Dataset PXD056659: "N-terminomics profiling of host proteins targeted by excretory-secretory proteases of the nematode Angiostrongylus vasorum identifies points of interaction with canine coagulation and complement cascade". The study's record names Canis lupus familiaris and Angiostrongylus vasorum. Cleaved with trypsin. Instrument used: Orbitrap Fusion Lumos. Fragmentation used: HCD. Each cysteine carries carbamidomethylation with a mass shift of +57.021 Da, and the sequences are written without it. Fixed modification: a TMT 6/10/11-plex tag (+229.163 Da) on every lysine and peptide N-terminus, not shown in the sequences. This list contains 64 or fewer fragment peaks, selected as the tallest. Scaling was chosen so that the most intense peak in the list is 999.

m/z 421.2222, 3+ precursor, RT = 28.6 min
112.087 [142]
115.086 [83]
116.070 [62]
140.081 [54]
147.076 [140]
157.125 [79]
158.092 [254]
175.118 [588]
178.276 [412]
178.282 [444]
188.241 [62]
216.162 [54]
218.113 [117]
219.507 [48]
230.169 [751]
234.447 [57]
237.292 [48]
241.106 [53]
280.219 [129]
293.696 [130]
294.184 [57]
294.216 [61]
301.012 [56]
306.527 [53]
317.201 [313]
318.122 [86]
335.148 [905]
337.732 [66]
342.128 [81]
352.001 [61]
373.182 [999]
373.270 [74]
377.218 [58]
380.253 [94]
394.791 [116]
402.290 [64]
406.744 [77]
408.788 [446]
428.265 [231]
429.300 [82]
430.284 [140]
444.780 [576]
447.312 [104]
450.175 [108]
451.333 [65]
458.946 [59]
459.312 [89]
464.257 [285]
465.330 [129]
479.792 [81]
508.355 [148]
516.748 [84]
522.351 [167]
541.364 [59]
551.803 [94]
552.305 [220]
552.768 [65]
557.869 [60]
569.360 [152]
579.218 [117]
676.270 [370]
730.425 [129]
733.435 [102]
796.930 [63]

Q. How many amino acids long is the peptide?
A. It contains 8 residues.

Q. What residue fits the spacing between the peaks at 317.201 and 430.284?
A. gap=113.083; residue=leucine or isoleucine (L/I); residue mass=113.084

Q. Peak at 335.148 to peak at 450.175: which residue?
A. A gap of 115.027 fits aspartate (D), residue mass 115.027.

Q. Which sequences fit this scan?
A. SLRPEDCR - near certain

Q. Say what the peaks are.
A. 112.087 -> R-NH3 immonium, 158.092 -> y1-NH3, 175.118 -> y1, 230.169 -> whole tag, 293.696 -> b3^2, 317.201 -> b1, 318.122 -> y2-NH3, 335.148 -> y2, 342.128 -> PED internal, 402.290 -> a2, 406.744 -> b5^2, 430.284 -> b2, 450.175 -> y3, 464.257 -> b6^2, 569.360 -> b3-NH3, 579.218 -> y4, 676.270 -> y5

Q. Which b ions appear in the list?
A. b1, b2, b3, b5 and b6.

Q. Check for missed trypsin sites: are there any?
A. There are none.